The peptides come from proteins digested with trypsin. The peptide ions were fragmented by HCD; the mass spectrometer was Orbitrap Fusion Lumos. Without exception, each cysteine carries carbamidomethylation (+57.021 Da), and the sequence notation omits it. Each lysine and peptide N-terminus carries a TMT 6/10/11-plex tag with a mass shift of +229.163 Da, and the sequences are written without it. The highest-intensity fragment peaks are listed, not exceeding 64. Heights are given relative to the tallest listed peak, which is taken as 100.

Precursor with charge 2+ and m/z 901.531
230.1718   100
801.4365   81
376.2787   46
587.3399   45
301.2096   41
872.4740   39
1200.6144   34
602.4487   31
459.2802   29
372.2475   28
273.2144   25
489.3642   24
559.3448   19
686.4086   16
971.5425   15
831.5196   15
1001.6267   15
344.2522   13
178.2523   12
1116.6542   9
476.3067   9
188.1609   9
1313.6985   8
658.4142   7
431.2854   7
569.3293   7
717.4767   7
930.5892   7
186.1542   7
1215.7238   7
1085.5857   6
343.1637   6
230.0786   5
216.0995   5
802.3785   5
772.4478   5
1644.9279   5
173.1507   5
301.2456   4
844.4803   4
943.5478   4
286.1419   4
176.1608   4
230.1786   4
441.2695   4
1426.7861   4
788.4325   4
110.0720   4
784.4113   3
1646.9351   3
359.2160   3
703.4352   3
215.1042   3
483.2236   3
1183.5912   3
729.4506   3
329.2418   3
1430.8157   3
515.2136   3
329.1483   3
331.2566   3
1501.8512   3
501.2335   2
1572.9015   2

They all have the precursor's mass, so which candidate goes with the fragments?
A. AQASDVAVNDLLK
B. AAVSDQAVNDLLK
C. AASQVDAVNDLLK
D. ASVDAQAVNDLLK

Select C (AASQVDAVNDLLK).

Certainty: confident
Identified fragments:
m/z 215.10: int VD
m/z 216.10: int SQ
m/z 230.08: int ND
m/z 230.17: whole tag
m/z 273.21: a1
m/z 286.14: int VDA
m/z 301.21: b1
m/z 329.15: int VND
m/z 343.16: int QVD
m/z 344.25: a2
m/z 372.25: b2
m/z 376.28: y1
m/z 431.29: a3
m/z 441.27: b3-H2O
m/z 459.28: b3
m/z 489.36: y2
m/z 559.34: a4
m/z 569.33: b4-H2O
m/z 587.34: b4
m/z 602.45: y3
m/z 658.41: a5
m/z 686.41: b5
m/z 717.48: y4
m/z 784.41: b6-NH3
m/z 801.44: b6
m/z 831.52: y5
m/z 844.48: a7
m/z 872.47: b7
m/z 930.59: y6
m/z 943.55: a8
m/z 971.54: b8
m/z 1001.63: y7
m/z 1085.59: b9
m/z 1116.65: y8
m/z 1183.59: b10-NH3
m/z 1200.61: b10
m/z 1215.72: y9
m/z 1313.70: b11
m/z 1426.79: b12
m/z 1430.82: y11
m/z 1501.85: y12